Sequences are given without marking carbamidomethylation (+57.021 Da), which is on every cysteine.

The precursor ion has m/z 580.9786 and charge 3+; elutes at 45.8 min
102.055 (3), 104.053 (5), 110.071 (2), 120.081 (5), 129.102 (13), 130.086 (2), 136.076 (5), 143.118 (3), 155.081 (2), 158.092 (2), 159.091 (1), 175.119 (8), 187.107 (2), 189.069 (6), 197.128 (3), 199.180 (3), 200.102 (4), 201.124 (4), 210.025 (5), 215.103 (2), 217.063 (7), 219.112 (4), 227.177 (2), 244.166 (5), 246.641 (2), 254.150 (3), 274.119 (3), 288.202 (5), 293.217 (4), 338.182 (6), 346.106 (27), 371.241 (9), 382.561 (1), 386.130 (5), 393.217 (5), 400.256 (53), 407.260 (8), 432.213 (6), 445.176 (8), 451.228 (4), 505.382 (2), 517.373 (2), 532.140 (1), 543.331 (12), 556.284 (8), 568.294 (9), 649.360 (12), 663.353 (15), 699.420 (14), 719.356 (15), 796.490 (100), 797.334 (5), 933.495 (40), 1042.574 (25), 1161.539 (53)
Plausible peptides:
1. (fo)-GMEVVDTGKPLSVPVGK - 40%
Measured neutral mass: 1739.914 Da
Explained peaks:
y8 796.490
y4 400.256
b3 346.106
y1-H2O 129.102
b4 445.176
b2 217.063
a2 189.069
M immonium 104.053
E immonium 102.055
internal PVG 254.150
y1-NH3 130.086
y2-NH3 187.107

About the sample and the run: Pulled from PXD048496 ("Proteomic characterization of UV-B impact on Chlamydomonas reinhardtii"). The sample was sourced from Chlamydomonas reinhardtii. The protein sample was treated with trypsin for digestion. Spectrometer: Q Exactive HF.